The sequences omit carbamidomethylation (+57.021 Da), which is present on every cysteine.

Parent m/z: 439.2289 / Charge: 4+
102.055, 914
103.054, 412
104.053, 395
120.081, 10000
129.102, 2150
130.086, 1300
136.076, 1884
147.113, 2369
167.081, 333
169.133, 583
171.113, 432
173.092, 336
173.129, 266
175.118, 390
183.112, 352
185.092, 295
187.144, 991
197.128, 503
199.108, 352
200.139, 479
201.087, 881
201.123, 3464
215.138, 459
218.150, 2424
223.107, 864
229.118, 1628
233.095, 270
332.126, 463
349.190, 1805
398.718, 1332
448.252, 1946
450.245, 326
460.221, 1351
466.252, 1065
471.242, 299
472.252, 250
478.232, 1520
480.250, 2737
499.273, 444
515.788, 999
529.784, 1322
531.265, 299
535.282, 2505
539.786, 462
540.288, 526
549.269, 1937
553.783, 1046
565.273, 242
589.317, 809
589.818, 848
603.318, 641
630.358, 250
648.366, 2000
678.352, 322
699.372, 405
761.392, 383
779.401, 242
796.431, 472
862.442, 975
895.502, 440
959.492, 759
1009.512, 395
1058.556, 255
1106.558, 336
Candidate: VPTKRPTDYFAEMAK - very high, 99%
PTMs: none; Theoretical neutral mass: 1752.8869 Da; Error: -0.2 ppm; Bond coverage: 8 of 14; Precursor neutral mass: 1752.886 Da; Stretches of unproven order: V1-P2, T3-D8
Peak labels:
102.055, 914 [immonium E]
103.054, 412 [unassigned]
104.053, 395 [immonium M]
120.081, 10000 [immonium F]
129.102, 2150 [y1-H2O]
130.086, 1300 [y1-NH3]
136.076, 1884 [immonium Y]
147.113, 2369 [y1]
167.081, 333 [unassigned]
169.133, 583 [a2]
171.113, 432 [PT-CO internal]
173.092, 336 [AE-CO internal]
173.129, 266 [unassigned]
175.118, 390 [unassigned]
183.112, 352 [unassigned]
185.092, 295 [unassigned]
187.144, 991 [unassigned]
197.128, 503 [b2]
199.108, 352 [PT internal]
200.139, 479 [y2-H2O]
201.087, 881 [AE internal]
201.123, 3464 [y2-NH3]
215.138, 459 [unassigned]
218.150, 2424 [y2]
223.107, 864 [unassigned]
229.118, 1628 [unassigned]
233.095, 270 [unassigned]
332.126, 463 [AEM internal]
349.190, 1805 [y3]
398.718, 1332 [unassigned]
448.252, 1946 [b8++]
450.245, 326 [unassigned]
460.221, 1351 [y4-H2O]
466.252, 1065 [unassigned]
471.242, 299 [unassigned]
472.252, 250 [unassigned]
478.232, 1520 [y4]
480.250, 2737 [unassigned]
499.273, 444 [unassigned]
515.788, 999 [unassigned]
529.784, 1322 [b9++]
531.265, 299 [unassigned]
535.282, 2505 [unassigned]
539.786, 462 [unassigned]
540.288, 526 [unassigned]
549.269, 1937 [y5]
553.783, 1046 [unassigned]
565.273, 242 [unassigned]
589.317, 809 [unassigned]
589.818, 848 [unassigned]
603.318, 641 [b10++]
630.358, 250 [unassigned]
648.366, 2000 [unassigned]
678.352, 322 [unassigned]
699.372, 405 [unassigned]
761.392, 383 [unassigned]
779.401, 242 [unassigned]
796.431, 472 [unassigned]
862.442, 975 [unassigned]
895.502, 440 [b8]
959.492, 759 [unassigned]
1009.512, 395 [unassigned]
1058.556, 255 [b9]
1106.558, 336 [unassigned]

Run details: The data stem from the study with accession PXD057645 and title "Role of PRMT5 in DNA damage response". Material from Homo sapiens was analysed. Proteolysis: trypsin. Instrument: Orbitrap Exploris 240, HCD.